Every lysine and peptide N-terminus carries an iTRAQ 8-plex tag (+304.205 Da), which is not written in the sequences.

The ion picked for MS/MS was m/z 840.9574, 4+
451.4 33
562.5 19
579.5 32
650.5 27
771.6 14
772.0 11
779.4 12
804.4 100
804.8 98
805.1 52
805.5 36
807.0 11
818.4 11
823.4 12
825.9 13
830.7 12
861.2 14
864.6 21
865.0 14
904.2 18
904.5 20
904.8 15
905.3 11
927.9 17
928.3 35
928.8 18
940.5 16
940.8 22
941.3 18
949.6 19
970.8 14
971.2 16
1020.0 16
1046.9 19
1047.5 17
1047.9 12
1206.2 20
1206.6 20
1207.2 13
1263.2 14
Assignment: N(deam)GFIQSLKDDPSQSAN(deam)VLGEAQK
Probability: 0.30
Other possibilities: N(deam)GFIQSLKDDPSQ(deam)SANVLGEAQK (0.30); NGFIQ(deam)SLKDDPSQSANVLGEAQK via the M+1 peak (0.15); N(deam)GFIQ(deam)SLKDDPSQSANVLGEAQK (0.05)
Observed mass: 3359.800 Da
Assigned peaks under the best match: y1 at 451.4, y2 at 579.5, y3 at 650.5, y4 at 779.4, y6 at 949.6, b9(2+) at 807.0, b10(2+) at 864.6, b17(2+) at 1206.6, b18(2+) at 1263.2, y2-17 at 562.5, y5-18 at 818.4, b11-18(2+) at 904.2

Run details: Organism of origin: Mus musculus. Sample conditions: strain: Ht22; material: cells; extract: PI3K p85 immunoprecipitate; mixed channels: astrocyte conditioned media x3, cell-free media x3, blocking-peptide negative control. Protease: trypsin. Acquisition details: instrument Orbitrap Fusion, fragmentation CID. Fragment masses are of low resolution, good to about 0.5 m/z.